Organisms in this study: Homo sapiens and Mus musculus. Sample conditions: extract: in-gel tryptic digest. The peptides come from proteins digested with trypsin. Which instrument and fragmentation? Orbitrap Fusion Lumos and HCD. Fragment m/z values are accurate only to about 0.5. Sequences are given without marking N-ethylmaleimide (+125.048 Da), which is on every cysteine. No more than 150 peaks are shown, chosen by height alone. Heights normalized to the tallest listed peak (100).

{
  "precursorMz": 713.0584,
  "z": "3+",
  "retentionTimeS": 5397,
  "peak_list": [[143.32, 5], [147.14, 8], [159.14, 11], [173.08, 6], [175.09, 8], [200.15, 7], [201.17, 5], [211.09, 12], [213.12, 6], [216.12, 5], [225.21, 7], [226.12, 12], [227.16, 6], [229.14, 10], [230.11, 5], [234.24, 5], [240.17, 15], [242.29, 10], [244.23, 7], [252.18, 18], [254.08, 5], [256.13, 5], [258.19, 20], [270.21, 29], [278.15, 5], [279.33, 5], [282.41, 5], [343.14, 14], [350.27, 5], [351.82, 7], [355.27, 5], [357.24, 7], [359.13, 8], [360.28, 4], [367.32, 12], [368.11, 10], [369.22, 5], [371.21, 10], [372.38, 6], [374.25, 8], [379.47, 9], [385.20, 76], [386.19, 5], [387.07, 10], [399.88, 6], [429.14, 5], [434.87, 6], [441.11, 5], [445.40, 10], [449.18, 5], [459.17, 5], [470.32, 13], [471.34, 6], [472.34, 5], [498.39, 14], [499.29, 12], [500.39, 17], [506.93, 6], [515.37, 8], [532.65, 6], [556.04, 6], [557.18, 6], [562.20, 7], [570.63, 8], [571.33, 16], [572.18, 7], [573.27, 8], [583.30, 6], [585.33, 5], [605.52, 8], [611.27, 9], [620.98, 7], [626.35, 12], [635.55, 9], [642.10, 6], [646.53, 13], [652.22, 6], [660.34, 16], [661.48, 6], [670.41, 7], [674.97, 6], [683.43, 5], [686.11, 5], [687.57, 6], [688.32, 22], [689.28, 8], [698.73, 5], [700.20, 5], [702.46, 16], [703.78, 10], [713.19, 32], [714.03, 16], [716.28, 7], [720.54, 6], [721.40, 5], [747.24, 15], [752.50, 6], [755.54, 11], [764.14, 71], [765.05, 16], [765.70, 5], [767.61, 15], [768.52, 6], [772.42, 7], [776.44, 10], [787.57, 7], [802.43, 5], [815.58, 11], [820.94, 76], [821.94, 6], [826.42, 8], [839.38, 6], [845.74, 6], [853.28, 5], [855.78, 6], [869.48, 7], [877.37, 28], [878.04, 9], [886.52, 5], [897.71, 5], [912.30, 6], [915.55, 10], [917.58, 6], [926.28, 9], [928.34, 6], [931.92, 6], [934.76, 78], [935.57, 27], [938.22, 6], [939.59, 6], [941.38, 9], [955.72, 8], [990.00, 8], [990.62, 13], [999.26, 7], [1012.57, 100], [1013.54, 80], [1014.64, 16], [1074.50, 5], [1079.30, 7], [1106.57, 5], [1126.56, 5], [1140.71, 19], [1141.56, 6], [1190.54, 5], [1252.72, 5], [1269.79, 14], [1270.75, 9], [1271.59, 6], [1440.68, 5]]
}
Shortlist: {"(+42.01)-VQDILSGIEKPQVSNIQAR": "more likely than not, 80%", "something else": "less likely, 20%"}
Measured neutral mass: 2136.153 Da
Interpreted peaks: y1 (175.09), y2-NH3 (229.14), a2 (242.29), b2-H2O (252.18), b2 (270.21), y3 (374.25), b3 (385.20), b3 isotope (386.19), y4-NH3 or a4 (470.32), b4 (498.39), y9++ (506.93), y11-H2O++ (626.35), y11++ (635.55), y6 (688.32), y6 isotope (689.28), y13++ (720.54), y14++ (764.14), y7 (787.57), y15++ (820.94), y16++ (877.37), y8 (915.55), y17++ (934.76), y9 (1012.57), y9 isotope (1013.54), y10 (1140.71), y10 isotope (1141.56), y11 (1269.79), y11 isotope (1270.75)